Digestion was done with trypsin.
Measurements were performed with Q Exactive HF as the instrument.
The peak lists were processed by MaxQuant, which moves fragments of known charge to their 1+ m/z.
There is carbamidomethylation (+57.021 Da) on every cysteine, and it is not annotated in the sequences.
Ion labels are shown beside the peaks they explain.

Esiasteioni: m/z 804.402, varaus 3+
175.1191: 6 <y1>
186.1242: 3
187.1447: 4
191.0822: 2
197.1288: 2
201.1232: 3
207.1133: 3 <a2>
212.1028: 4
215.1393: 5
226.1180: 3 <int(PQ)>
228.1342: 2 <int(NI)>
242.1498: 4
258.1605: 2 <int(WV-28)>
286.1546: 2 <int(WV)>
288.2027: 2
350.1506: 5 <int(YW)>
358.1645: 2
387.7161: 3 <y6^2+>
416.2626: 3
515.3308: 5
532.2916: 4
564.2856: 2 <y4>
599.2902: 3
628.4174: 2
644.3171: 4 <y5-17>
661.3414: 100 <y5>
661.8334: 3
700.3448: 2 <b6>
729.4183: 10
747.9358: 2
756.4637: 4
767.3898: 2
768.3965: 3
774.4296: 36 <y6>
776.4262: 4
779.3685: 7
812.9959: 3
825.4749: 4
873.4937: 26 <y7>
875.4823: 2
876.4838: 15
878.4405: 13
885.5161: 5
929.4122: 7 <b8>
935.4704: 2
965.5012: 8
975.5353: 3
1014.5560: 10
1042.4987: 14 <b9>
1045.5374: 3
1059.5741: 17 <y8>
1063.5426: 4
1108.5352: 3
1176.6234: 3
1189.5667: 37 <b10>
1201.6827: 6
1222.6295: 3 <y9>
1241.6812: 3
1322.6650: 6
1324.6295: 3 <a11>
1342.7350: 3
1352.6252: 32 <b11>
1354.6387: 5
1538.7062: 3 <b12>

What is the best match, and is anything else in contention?
SFTNIHNDIFYWVLPQNFR (0.99)

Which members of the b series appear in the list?
b6, b8, b9, b10, b11 and b12.

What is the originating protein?
Basement membrane-specific heparan sulfate proteoglycan core protein isoform X1 (hspg2, A0A8M9PWV8), residues 981 to 999.

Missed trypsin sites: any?
No.